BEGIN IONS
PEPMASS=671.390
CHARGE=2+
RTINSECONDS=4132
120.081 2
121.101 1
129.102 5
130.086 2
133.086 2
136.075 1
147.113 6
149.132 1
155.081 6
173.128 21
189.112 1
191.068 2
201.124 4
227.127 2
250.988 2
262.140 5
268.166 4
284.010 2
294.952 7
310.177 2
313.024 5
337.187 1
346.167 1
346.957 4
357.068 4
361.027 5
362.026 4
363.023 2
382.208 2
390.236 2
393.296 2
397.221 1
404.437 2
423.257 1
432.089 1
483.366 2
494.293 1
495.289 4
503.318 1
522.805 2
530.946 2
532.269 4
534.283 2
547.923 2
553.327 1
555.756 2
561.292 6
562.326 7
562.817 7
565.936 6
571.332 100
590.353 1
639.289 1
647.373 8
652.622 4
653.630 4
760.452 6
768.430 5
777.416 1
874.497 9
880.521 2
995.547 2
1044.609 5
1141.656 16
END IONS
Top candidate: SLPGLNLGSLKDK, probability 99%
PTMs: none
Elemental formula: C59H104N16O19
Species: Homo sapiens
Measured neutral mass: 1340.765 Da
Fragment assignments: y11²⁺ = 571.332, a2 = 173.128, y11 = 1141.656, y8 = 874.497, y6 = 647.373, y11-NH3²⁺ = 562.817, y11-H2O²⁺ = 562.326, y1 = 147.113, PG internal = 155.081, y7 = 760.452, y1-H2O = 129.102, y10 = 1044.609, y2 = 262.140, LPG internal = 268.166, b2 = 201.124, PGLNL internal = 495.289, PGLN internal = 382.208, y10²⁺ = 522.805, y3 = 390.236, y1-NH3 = 130.086, b4-H2O = 337.187, y4 = 503.318, y5 = 590.353, y9²⁺ = 494.293

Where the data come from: The sample was sourced from Homo sapiens. The method of fragmentation was HCD.